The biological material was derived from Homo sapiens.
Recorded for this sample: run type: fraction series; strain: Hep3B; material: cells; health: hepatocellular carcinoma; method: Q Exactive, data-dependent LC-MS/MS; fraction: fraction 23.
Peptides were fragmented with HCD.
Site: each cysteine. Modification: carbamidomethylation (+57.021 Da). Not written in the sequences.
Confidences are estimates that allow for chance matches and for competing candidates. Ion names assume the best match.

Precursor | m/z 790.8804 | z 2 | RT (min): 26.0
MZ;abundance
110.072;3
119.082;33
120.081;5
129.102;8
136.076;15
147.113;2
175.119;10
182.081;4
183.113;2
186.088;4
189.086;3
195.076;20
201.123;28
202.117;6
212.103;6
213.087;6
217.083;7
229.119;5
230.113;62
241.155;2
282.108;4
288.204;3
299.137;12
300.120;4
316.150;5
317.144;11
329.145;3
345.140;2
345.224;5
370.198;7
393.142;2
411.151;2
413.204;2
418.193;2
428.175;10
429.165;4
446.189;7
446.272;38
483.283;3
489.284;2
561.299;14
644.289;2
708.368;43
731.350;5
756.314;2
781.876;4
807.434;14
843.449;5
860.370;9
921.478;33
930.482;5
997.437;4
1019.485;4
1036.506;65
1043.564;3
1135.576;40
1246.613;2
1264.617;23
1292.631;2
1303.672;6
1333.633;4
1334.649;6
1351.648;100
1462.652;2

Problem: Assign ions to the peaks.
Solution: y1 +R 175.119 | y2 +L 288.204 | y3 +G 345.224 | y4 +T 446.272 | y5 +D 561.299 | y6 +F 708.368 | y7 +V 807.434 | y8 +N 921.478 | y9 +D 1036.506 | y10 +V 1135.576 | y11 +E 1264.617 | y12 +S 1351.648 | b2 +TQ 230.113 | b3 +S 317.144 | b4 +E 446.189 | y9-NH3 1019.485 | y11-H2O 1246.613 | y12-H2O 1333.633 | y13-H2O++ 731.350 | b2-H2O 212.103 | b2-NH3 213.087 | b3-H2O 299.137 | b3-NH3 300.120 | b4-H2O 428.175 | b4-NH3 429.165 | b7-H2O 756.314 | a2 202.117 | a4 418.193 | prec-H2O++ 781.876 | int. SE-CO 189.086 | int. EV-CO 201.123 | int. SE 217.083 | int. EV 229.119 | int. SEV 316.150 | int. VDN 329.145 | int. QSE 345.140 | immonium F 120.081

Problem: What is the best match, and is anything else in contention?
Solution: TQSEVDNVFDTGLR (high)

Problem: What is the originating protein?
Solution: Autophagy-related protein 101 (ATG101, Q9BSB4), residues 170 to 183.

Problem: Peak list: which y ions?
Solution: y1, y2, y3, y4, y5, y6, y7, y8, y9, y10, y11 and y12.

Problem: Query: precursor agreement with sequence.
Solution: m/z calculated: 790.8812. Resulting error: -1.0 ppm.